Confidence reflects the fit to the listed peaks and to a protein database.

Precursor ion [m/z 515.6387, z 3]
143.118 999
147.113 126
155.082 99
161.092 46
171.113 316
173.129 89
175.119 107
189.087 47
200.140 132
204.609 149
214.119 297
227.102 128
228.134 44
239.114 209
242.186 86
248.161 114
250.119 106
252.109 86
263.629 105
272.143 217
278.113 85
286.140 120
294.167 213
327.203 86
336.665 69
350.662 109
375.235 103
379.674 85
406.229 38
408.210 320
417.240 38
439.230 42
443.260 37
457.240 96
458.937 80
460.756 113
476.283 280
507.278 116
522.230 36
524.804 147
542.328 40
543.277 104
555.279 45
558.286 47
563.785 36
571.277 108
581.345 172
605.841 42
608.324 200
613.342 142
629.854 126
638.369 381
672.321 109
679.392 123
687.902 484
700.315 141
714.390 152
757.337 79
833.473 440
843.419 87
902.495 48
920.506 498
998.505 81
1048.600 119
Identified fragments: 147.113 y1 +K, 248.161 y2 +T, 406.229 y4 +SA, 507.278 y5 +T, 608.324 y6 +T, 833.473 y8 +PK, 417.240 y8++, 920.506 y9 +S, 460.756 y9++, 1048.600 y10 +K, 524.804 y10++, 581.345 y11++ +L, 638.369 y12++ +N, 687.902 y13++ +V, 458.937 y13+++, 171.113 b2 +GI, 902.495 y9-H2O, 629.854 y12-NH3++, 679.392 y13-NH3++, 143.118 a2, 242.186 a3, 161.092 int. TS-CO, 189.087 int. TS, 200.140 int. NL-CO, 214.119 int. VN, 228.134 int. NL, 327.203 int. IVN, 443.260 int. NLKS
Sequence: GIVNLKSPKTTSATK 99%
Matched intensity: 57%
Cleavages seen: 11 of 14
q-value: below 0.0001
Residues the ladder does not order: G1-I2, P8-K9, S12-A13

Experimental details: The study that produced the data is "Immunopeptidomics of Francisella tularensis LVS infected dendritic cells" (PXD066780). Digestion enzyme: none used. Spectrometer: Q Exactive.